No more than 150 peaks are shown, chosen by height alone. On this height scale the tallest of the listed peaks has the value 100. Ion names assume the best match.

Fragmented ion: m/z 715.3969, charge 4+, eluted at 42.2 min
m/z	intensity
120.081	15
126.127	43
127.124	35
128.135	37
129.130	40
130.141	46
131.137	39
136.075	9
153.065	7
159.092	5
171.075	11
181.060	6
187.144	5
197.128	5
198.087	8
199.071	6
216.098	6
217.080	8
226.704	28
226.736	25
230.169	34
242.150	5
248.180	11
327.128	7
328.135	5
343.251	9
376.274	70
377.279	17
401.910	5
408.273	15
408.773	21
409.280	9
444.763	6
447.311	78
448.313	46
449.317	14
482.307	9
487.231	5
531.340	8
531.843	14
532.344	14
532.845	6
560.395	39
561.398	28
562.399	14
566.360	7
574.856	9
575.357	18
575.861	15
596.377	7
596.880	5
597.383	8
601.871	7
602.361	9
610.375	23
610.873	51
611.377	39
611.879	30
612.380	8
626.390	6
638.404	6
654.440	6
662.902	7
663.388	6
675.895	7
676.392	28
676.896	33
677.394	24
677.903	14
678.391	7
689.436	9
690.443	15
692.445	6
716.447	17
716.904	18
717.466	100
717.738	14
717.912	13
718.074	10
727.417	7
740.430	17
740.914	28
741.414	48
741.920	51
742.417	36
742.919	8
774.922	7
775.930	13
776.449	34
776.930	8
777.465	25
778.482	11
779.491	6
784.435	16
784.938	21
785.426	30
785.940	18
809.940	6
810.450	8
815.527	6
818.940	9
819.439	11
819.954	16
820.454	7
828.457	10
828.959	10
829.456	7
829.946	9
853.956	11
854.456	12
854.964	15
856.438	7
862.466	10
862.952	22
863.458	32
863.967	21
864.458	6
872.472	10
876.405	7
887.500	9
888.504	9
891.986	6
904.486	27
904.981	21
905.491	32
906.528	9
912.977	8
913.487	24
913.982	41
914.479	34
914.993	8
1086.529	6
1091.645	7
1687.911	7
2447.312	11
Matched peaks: 120.08 = Imm-F; 126.13 = reporter; 127.12 = reporter; 128.14 = reporter; 129.13 = reporter; 130.14 = reporter; 131.14 = reporter; 230.17 = whole tag; 343.25 = b1; 376.27 = y1; 377.28 = y1 isotope; 408.27 = b3²⁺; 447.31 = y2; 448.31 = y2 isotope; 449.32 = y2 2nd isotope; 531.34 = b5²⁺; 560.40 = y3; 561.40 = y3 isotope; 562.40 = y3 2nd isotope; 574.86 = b6²⁺; 610.38 = b7²⁺; 675.90 = b8²⁺; 689.44 = y4; 774.92 = b10-H2O²⁺; 815.53 = b3; 818.94 = b11-NH3²⁺; 819.44 = b11-NH3²⁺ isotope; 819.95 = b11-NH3²⁺ 2nd isotope; 820.45 = b11-NH3²⁺ 3rd isotope; 887.50 = y6-NH3; 888.50 = y6-NH3 isotope; 912.98 = b13-NH3²⁺
Top candidate: [+229.1629]-LK[+229.1629]DFVSAMESSSTIQSEIAK[+229.1629]
Probability correct: 0.99
Close rivals: nothing close
Mods: a TMT 6/10/11-plex tag on the N-terminus, a TMT 6/10/11-plex tag on K2 and a TMT 6/10/11-plex tag on K20 | Chemical formula: C117[13C]12H215N26[15N]3O40S | Theoretical neutral mass: 2857.5715 Da | Bond coverage: 10 of 19 | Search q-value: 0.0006 | From protein: Serine hydroxymethyltransferase 1, mitochondrial (SHM1, Q9SZJ5) | Residues the ladder does not order: K2-D3, F4-V5, E9-S16

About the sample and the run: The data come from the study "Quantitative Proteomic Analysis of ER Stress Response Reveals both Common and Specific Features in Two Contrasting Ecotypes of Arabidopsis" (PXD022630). Species of origin: Arabidopsis thaliana. Recorded for this sample: material: whole seedlings. The peptides come from proteins digested with trypsin. Acquired on Q Exactive with HCD.